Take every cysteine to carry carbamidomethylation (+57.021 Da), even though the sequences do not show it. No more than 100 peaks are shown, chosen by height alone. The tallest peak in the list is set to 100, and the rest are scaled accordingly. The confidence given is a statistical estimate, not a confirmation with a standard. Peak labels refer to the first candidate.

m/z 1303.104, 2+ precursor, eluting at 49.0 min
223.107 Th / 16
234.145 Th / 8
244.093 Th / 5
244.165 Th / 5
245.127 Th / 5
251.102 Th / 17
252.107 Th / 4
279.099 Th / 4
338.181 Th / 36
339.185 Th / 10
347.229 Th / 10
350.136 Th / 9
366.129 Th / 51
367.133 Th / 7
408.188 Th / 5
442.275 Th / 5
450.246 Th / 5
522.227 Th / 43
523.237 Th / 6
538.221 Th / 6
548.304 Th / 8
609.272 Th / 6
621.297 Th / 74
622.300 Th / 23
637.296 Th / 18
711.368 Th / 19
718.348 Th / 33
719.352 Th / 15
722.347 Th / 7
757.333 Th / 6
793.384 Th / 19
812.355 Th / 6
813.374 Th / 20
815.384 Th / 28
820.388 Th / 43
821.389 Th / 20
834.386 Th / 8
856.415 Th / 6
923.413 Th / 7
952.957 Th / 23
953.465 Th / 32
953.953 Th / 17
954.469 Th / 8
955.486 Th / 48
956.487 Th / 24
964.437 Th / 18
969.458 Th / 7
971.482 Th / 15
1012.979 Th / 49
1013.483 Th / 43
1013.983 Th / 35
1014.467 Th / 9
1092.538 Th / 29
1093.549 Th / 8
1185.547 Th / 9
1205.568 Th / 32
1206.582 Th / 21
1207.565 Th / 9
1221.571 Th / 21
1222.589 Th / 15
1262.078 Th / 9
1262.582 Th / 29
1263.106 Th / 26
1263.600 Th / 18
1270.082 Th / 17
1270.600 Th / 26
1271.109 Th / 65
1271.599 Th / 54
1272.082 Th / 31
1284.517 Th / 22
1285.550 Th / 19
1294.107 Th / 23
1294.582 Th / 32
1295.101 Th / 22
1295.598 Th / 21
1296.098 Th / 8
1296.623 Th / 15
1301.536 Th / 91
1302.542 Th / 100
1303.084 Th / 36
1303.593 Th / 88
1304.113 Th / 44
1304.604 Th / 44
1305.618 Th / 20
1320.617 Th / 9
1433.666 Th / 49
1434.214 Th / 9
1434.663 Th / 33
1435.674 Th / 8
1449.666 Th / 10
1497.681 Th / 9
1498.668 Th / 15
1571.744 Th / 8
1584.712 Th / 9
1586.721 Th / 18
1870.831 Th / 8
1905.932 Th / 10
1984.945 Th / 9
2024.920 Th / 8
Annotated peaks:
y2 +SK: 234.15
y3 +I: 347.23
y5 +SN: 548.30
y6 +Y: 711.37
y8 +PF: 955.49
y9 +H: 1092.54
y10 +D: 1207.57
y11 +P(ox): 1320.62
y12 +E: 1449.67
b4: 522.23
b5 +V: 621.30
b6 +P: 718.35
b13++: 757.33
y16-NH3: 1870.83
b14-CH4SO: 1586.72
prec-CH4SO++: 1271.11
prec-H2O++: 1294.11
prec-NH3++: 1294.58
int. SYD: 366.13
int. PFY: 408.19
int. PFYSNI: 722.35
int. SYD M+1: 367.13
b5 M+1: 622.30
b6 M+1: 719.35
y8 M+1: 956.49
y9 M+1: 1093.55
Call: RSYDVPPPPM(ox)EP(ox)DHPFYSNISK (confidence 0.35) / RSYDVPPPPM(ox)EPDH(ox)PFYSNISK (confidence 0.30)
These differ only in where the modification sits.

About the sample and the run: Origin (species): Homo sapiens. PGAM1 immunoprecipitated from A549 cells, SDS-PAGE, in-gel reduction, alkylation and trypsin/chymotrypsin digestion; nano-LC C18 (Easy-nLC 1200) on Q Exactive, positive mode, data-dependent HCD, m/z 300-1800. Sample details: strain: A549; material: cells; extract: PGAM1 immunoprecipitate, in-gel digest. The protease here was trypsin. Instrument and fragmentation method: Q Exactive HF, HCD.